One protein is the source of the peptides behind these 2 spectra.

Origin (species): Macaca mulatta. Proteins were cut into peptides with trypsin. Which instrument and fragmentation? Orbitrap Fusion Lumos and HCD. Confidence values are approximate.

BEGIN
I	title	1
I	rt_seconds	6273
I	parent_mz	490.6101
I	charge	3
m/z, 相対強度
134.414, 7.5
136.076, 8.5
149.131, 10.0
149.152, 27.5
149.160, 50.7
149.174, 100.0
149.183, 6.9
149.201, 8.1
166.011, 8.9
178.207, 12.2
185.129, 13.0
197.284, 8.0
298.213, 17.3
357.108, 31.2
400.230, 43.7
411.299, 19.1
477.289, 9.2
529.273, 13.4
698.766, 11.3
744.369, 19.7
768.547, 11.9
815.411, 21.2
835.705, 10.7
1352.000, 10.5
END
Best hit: IALLLMASQEPQR - secure
Labelled peaks: 185.13: b2; 298.21: b3; 400.23: y3; 411.30: b4; 529.27: y4; 744.37: y6; 815.41: y7

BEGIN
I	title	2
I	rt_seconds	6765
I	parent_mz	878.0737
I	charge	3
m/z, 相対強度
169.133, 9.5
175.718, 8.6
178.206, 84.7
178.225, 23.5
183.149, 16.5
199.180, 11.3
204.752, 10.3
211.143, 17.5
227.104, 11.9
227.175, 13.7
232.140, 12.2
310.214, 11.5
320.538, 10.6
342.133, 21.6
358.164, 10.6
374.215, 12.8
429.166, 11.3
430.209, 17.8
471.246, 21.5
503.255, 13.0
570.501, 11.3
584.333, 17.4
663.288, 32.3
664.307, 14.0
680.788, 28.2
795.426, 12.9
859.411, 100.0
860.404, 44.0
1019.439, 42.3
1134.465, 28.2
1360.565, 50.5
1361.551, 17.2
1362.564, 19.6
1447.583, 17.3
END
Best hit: ILDELLQTC[Carbamidomethyl]VSPEDC[Carbamidomethyl]PVC[Carbamidomethyl]EAAGR - secure
Labelled peaks: 199.18: a2; 227.10: int(PE); 227.18: b2; 232.14: y2; 342.13: int(PED); 358.16: int(LDE); 374.22: y4; 430.21: y8^2; 471.25: b4; 503.26: y5; 584.33: b5; 663.29: y6; 680.79: y12^2; 859.41: y8; 1019.44: y9; 1134.47: y10; 1360.57: y12; 1447.58: y13

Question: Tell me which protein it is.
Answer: von Willebrand factor (VWF, A0A1D5R0L5).